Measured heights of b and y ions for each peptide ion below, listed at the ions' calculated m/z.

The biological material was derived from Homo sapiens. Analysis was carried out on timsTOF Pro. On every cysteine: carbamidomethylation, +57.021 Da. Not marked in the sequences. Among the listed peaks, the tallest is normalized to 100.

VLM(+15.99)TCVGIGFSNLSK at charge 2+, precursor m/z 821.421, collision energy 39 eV
(213.160, 43%) b2
(234.145, 92%) y2
(347.229, 51%) y3
(360.195, 62%) b3
(461.243, 45%) b4
(461.272, 56%) y4
(548.304, 47%) y5
(621.273, 36%) b5
(695.372, 52%) y6
(720.342, 31%) b6
(752.394, 100%) y7
(777.363, 17%) b7
(865.478, 8%) y8
(890.447, 37%) b8
(922.499, 45%) y9
(1021.568, 18%) y10
(1181.569, 19%) b11
(1181.598, 16%) y11
(1282.646, 8%) y12
(1429.681, 11%) y13

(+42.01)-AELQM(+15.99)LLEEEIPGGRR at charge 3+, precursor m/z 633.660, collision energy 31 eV
(356.182, 31%) b3
(521.767, 67%) y9^2
(542.316, 44%) y5
(578.309, 67%) y10^2
(631.276, 40%) b5
(634.852, 68%) y11^2
(708.369, 80%) y12^2
(772.398, 100%) y13^2
(893.462, 34%) y15^2

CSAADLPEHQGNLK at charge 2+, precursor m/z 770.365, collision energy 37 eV
(248.070, 100%) b2
(319.107, 92%) b3
(431.261, 86%) y4
(505.171, 49%) b5
(618.255, 28%) b6
(696.379, 13%) y6
(715.308, 68%) b7
(922.474, 39%) y8
(1035.558, 13%) y9

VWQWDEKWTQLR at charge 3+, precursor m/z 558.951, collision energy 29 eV
(286.155, 93%) b2
(414.214, 51%) b3
(416.245, 46%) y6^2
(416.262, 59%) y3
(480.767, 64%) y7^2
(517.309, 100%) y4
(538.280, 88%) y8^2
(600.293, 73%) b4
(631.320, 79%) y9^2
(695.349, 52%) y10^2
(703.389, 96%) y5
(715.320, 30%) b5
(788.389, 58%) y11^2
(831.484, 30%) y6
(960.526, 9%) y7
(1075.553, 41%) y8
(1261.632, 20%) y9